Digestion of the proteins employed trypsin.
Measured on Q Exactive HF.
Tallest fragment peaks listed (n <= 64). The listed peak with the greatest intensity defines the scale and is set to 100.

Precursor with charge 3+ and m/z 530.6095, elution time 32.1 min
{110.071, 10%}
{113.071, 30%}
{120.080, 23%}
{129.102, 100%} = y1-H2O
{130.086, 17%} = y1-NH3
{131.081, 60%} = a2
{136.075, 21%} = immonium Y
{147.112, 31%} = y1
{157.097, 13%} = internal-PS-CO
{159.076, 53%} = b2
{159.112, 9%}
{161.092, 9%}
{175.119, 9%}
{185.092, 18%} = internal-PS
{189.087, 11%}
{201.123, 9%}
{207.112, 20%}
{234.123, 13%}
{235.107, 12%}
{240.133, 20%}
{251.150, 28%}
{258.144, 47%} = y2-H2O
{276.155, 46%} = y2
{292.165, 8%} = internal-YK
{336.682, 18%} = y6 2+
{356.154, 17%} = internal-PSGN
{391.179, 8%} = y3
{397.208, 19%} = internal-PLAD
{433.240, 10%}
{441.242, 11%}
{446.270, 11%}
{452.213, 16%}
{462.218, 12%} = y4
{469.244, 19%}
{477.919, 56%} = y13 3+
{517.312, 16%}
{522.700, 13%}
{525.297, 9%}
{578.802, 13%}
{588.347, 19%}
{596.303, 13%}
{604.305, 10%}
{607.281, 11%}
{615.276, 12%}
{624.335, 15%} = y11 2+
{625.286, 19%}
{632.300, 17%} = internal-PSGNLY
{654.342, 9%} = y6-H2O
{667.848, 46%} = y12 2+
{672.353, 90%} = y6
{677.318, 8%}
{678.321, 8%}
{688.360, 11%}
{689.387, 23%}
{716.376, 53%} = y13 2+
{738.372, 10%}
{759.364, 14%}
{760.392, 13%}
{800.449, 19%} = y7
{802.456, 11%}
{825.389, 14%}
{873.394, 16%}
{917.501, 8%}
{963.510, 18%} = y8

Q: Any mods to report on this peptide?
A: No modification to report.

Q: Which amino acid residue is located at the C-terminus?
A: Lysine [K].

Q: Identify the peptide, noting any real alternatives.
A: GTPSGNLYKPLADEK
Estimated probability: 99%
Probable co-eluting peptide: LHTTGDLTM[Oxidation]DTDLTAANGKK [z=4] - 251.15 [b2], 446.27 [y4], 588.35 [y6], 689.39 [y7], 738.37 [b7], 917.50 [y9]